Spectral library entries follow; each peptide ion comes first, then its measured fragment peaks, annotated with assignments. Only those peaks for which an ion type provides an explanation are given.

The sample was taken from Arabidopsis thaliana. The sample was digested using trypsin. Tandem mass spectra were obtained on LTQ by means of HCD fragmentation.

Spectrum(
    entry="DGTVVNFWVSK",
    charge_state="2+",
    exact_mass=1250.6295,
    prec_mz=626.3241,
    peaks=[(120.081, 1.00, "F immonium"), (129.102, 0.56, "y1-H2O"), (130.086, 0.27, "y1-NH3"), (147.112, 0.55, "y1"), (159.091, 0.48, "W immonium"), (173.055, 0.14, "b2"), (234.145, 0.33, "y2"), (256.092, 0.58, "b3-H2O"), (258.142, 0.18, "int GTV"), (274.102, 0.48, "b3"), (333.214, 0.20, "y3"), (355.160, 0.32, "b4-H2O"), (448.194, 0.17, "int NFW"), (519.295, 0.16, "y4"), (547.267, 0.15, "int VNFW"), (780.401, 0.39, "y6"), (879.469, 0.53, "y7"), (978.533, 0.16, "y8")]
)
How sure: 0.99

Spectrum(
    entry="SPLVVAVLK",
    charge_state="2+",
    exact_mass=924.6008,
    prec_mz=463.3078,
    peaks=[(129.102, 0.78, "y1-H2O"), (130.086, 0.42, "y1-NH3"), (147.113, 0.76, "y1"), (157.097, 1.00, "a2"), (185.092, 0.73, "b2"), (260.196, 0.42, "y2"), (270.180, 0.37, "a3"), (298.175, 0.46, "b3"), (419.791, 0.59, "y8^2"), (430.302, 0.23, "y4"), (529.368, 0.58, "y5"), (628.438, 0.72, "y6"), (741.520, 0.55, "y7")]
)
How sure: 0.99

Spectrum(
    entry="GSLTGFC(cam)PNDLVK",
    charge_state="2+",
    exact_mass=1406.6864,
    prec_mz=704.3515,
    peaks=[(120.081, 0.96, "F immonium"), (129.102, 0.68, "y1-H2O"), (130.086, 0.26, "y1-NH3"), (133.043, 0.21, "C(cam) immonium"), (145.060, 0.14, "b2"), (147.112, 0.50, "y1"), (240.132, 0.64, "b3-H2O"), (246.179, 0.15, "y2"), (258.142, 0.20, "b3"), (327.129, 0.17, "int PND"), (341.179, 0.15, "b4-H2O"), (359.192, 0.27, "b4"), (545.267, 0.12, "b6-H2O"), (685.387, 1.00, "y6"), (828.387, 0.17, "y7-NH3"), (845.417, 0.55, "y7"), (992.485, 0.28, "y8"), (1049.508, 0.67, "y9"), (1150.557, 0.36, "y10")]
)
How sure: 0.99

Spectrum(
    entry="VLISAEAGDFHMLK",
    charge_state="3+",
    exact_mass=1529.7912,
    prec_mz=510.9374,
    peaks=[(102.055, 0.19, "E immonium"), (104.053, 0.10, "M immonium"), (110.071, 0.19, "H immonium"), (120.081, 0.94, "F immonium"), (129.102, 0.26, "y1-H2O"), (130.086, 0.14, "y1-NH3"), (147.113, 0.30, "y1"), (185.164, 1.00, "a2"), (213.159, 0.54, "b2"), (260.196, 0.10, "y2"), (288.119, 0.13, "int SAE"), (528.301, 0.17, "y4"), (603.286, 0.10, "y11^2"), (847.413, 0.18, "y7"), (918.446, 0.24, "y8"), (1047.478, 0.10, "y9")]
)
How sure: 0.99

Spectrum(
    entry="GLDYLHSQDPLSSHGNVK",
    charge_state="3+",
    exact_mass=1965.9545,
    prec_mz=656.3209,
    peaks=[(101.071, 0.10, "Q immonium"), (110.071, 0.36, "H immonium"), (129.102, 0.34, "y1-H2O"), (130.086, 0.16, "y1-NH3"), (136.075, 0.80, "Y immonium"), (143.118, 1.00, "a2"), (147.112, 0.34, "y1"), (171.112, 0.34, "b2"), (173.129, 0.10, "int LS-CO"), (183.149, 0.21, "int PL-CO"), (201.123, 0.14, "int LS"), (211.144, 0.12, "int PL"), (216.098, 0.09, "int SQ"), (229.154, 0.11, "y2-NH3"), (244.092, 0.10, "int QD"), (286.139, 0.25, "b3"), (364.686, 0.09, "y7^2"), (417.246, 0.15, "y4"), (468.181, 0.23, "int HSQD"), (469.755, 0.44, "y9^2"), (554.308, 0.14, "y5"), (563.759, 0.18, "b10^2"), (641.339, 0.16, "y6"), (699.346, 0.09, "b6"), (703.344, 0.18, "y13^2"), (728.367, 0.55, "y7"), (898.930, 0.14, "y16^2"), (938.501, 0.21, "y9"), (1011.454, 0.13, "b9-H2O"), (1029.462, 0.30, "b9")]
)
How sure: 0.90